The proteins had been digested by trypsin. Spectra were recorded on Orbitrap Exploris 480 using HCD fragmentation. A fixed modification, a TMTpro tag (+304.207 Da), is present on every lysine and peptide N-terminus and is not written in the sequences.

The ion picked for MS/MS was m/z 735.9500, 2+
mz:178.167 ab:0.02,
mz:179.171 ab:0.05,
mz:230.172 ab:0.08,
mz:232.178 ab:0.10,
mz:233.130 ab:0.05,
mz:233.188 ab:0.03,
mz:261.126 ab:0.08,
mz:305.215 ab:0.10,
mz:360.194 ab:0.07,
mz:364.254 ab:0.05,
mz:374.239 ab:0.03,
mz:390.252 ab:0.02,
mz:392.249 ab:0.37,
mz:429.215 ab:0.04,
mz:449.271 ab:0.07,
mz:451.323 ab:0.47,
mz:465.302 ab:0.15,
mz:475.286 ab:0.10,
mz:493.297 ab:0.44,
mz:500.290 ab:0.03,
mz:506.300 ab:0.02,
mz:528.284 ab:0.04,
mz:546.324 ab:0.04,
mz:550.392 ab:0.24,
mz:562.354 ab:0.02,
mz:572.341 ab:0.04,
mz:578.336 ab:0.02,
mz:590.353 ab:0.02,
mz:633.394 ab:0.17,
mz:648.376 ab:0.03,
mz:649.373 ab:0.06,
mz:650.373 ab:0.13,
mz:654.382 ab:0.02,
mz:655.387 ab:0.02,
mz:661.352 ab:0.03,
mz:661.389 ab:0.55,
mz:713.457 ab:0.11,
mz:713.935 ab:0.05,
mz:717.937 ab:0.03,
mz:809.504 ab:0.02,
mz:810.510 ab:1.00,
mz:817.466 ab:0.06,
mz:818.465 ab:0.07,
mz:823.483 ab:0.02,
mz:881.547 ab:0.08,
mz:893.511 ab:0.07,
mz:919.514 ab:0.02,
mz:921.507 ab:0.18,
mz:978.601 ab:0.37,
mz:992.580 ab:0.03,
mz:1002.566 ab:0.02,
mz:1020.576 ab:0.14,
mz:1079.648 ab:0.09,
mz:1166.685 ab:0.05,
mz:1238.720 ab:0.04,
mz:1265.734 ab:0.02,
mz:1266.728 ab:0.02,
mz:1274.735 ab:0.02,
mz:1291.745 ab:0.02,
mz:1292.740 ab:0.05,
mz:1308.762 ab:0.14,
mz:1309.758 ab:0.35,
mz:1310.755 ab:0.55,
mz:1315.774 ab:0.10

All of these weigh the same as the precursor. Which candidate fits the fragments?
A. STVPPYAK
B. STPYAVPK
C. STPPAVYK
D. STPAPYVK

Selected: D, STPAPYVK.

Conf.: 99%
Peak assignments:
ion	m/z
y1	451.323
y2	550.392
y3	713.457
y4	810.510
y5	881.547
y6	978.601
y7	1079.648
b1	392.249
b2	493.297
b3	590.353
b4	661.389
b6	921.507
b7	1020.576
b2-H2O	475.286
b3-H2O	572.341
b7-H2O	1002.566
a1	364.254
a2	465.302
a3	562.354
a4	633.394
a6	893.511
a7	992.580
int(PY-CO)	233.130
int(PY)	261.126
int(PYV)	360.194
int(PAPY)	429.215
int(PAPYV)	528.284
whole tag	305.215